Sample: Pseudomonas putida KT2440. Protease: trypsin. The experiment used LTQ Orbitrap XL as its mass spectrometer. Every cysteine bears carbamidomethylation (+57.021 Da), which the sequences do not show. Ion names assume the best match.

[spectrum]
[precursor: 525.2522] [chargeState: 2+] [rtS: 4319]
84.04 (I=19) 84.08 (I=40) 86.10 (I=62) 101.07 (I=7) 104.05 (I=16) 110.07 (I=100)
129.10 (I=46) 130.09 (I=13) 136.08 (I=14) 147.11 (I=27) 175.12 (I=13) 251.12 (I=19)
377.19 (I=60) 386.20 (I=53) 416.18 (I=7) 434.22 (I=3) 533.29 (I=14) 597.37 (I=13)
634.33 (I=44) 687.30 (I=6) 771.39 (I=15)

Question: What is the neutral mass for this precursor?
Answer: First m/z − 1.00728, then × 2: 1048.490 Da.

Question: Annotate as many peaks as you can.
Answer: y(1) 175.12; y(4) 434.22; y(5) 533.29; y(6) 634.33; y(7) 771.39; y(7)++ 386.20; b(3) 416.18; y(7)-H2O++ 377.19; a(2) 251.12; immonium M 104.05; immonium H 110.07

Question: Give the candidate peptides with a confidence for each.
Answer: MFHTVMGAR
Conf.: 99%

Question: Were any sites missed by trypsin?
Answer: Missed sites: 0.